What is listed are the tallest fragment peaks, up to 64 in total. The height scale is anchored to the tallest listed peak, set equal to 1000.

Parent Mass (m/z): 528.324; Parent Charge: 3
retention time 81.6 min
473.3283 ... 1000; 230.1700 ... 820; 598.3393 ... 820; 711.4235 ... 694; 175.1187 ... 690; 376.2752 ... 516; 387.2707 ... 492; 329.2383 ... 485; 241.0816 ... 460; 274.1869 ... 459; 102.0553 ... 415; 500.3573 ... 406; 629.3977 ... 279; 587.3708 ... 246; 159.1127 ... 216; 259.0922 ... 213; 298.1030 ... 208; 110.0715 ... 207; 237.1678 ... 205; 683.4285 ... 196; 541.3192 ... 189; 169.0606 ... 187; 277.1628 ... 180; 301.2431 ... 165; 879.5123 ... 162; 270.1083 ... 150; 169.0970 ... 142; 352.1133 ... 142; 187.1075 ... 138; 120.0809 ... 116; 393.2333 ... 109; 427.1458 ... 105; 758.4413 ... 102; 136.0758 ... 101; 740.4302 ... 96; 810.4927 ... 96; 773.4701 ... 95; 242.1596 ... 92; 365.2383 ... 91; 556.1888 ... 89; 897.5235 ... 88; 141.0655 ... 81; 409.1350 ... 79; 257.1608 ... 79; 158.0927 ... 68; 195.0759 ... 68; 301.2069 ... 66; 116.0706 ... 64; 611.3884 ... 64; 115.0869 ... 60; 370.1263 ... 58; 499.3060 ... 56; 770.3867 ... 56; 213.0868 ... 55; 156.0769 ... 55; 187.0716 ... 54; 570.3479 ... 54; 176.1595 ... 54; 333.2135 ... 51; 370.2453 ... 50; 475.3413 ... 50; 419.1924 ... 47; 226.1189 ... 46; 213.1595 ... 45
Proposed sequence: [TMT6plex]-VPDGIVSVNPK[TMT6plex]
Certainty: 0.99
Modifications: a TMT 6/10/11-plex tag on the N-terminus and a TMT 6/10/11-plex tag on K11
Calculated monoisotopic mass: 1581.9496 Da
Backbone bonds with an ion: 9 of 10
Observed mass: 1581.950 Da
Stretches of unproven order: P2-D3
Peak identities: y1 = 376.2752, y2 = 473.3283, y2^2 = 237.1678, y3 = 587.3708, y5 = 773.4701, b1 = 329.2383, b3 = 541.3192, b4 = 598.3393, b5 = 711.4235, b6 = 810.4927, b7 = 897.5235, y3-NH3 = 570.3479, b7-H2O = 879.5123, a1 = 301.2431, a5 = 683.4285, int(PDG) = 270.1083, intact tag = 230.1700

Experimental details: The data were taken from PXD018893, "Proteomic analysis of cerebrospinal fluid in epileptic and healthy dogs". Organism(s): Canis lupus familiaris. Sample details: material: cerebrospinal fluid. Digest: trypsin. Note that the instrument was Q Exactive Plus.